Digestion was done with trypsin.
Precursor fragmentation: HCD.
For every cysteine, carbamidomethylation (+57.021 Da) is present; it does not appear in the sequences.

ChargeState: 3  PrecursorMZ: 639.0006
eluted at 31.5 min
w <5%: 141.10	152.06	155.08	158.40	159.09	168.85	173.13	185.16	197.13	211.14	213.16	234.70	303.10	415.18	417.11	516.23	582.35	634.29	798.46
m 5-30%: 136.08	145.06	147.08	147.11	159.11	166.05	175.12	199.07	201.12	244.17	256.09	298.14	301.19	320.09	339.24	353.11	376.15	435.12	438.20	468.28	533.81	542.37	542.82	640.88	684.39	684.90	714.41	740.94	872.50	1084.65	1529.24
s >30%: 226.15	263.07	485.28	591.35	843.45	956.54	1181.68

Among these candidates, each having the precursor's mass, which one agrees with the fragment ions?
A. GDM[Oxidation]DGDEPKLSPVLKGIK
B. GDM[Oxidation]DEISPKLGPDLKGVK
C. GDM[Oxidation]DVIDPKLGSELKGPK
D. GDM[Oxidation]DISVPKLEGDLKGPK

Option D: GDM[Oxidation]DISVPKLEGDLKGPK. The matched b and y ions number 6 for A, 5 for B, 8 for C and 17 for D.

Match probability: 99%
Matched peaks:
m/z 147.11: y1
m/z 244.17: y2
m/z 301.19: y3
m/z 542.37: y5
m/z 714.41: y7
m/z 843.45: y8
m/z 956.54: y9
m/z 1084.65: y10
m/z 542.82: y10++
m/z 1181.68: y11
m/z 591.35: y11++
m/z 640.88: y12++
m/z 684.39: y13++
m/z 740.94: y14++
m/z 798.46: y15++
m/z 320.09: b3
m/z 435.12: b4
m/z 226.15: y2-H2O
m/z 533.81: y10-H2O++
m/z 582.35: y11-H2O++
m/z 256.09: b3-CH4SO
m/z 417.11: b4-H2O
m/z 145.06: a2
m/z 155.08: GP internal
m/z 173.13: IS-CO internal
m/z 197.13: VP internal
m/z 201.12: IS internal
m/z 263.07: DM[Oxidation] internal
m/z 339.24: PKL internal
m/z 376.15: M[Oxidation]DI internal
m/z 415.18: LEGD internal
m/z 468.28: PKLE internal